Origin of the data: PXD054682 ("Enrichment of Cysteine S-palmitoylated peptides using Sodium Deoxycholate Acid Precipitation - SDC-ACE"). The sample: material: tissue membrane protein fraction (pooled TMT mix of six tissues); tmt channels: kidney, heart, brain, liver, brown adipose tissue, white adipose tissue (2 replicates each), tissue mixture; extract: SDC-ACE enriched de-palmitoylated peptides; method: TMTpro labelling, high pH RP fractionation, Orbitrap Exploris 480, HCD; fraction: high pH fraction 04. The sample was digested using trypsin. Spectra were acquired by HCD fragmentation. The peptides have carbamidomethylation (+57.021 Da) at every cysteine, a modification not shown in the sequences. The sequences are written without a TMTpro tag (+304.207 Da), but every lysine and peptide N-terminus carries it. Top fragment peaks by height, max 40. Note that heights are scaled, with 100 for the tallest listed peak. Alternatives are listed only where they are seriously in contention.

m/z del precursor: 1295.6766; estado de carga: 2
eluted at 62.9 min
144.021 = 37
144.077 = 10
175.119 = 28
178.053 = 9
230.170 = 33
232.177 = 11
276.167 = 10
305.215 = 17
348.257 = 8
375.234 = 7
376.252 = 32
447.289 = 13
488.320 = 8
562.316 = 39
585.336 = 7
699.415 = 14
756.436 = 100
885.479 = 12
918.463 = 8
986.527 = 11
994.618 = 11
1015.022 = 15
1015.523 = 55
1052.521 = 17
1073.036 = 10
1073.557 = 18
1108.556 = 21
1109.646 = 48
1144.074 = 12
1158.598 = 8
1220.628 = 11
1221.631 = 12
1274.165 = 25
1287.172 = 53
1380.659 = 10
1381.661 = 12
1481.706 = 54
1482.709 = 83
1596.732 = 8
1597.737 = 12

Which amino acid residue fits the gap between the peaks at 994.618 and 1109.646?
gap=115.028; residue=aspartate (D); residue mass=115.027

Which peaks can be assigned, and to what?
y1 +R at 175.119, y2 +T at 276.167, y3 +V at 375.234, y4 +L at 488.320, y6 +PN at 699.415, y7 +G at 756.436, y8 +E at 885.479, y9 +T at 986.527, y10 +S at 1073.557, y11 +F at 1220.628, y12 +C at 1380.659, y13 +T at 1481.706, y14 +D at 1596.732, y15^2 +K at 1015.022, b1 +A at 376.252, b2 +A at 447.289, b3 +D at 562.316, b4 +K at 994.618, b5 +D at 1109.646, b15^2 at 1108.556, y5-NH3 at 585.336, a1 at 348.257, precursor-NH3^2 at 1287.172, whole tag at 305.215, y11+i at 1221.631, y12+i at 1381.661, y13+i at 1482.709, y14+i at 1597.737

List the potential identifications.
AADKDTCFSTEGPNLVTR - 99%

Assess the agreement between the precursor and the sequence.
Calculated m/z: 1295.6750; error: +1.3 ppm.

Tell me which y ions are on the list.
y1, y2, y3, y4, y6, y7, y8, y9, y10, y11, y12, y13, y14 and y15.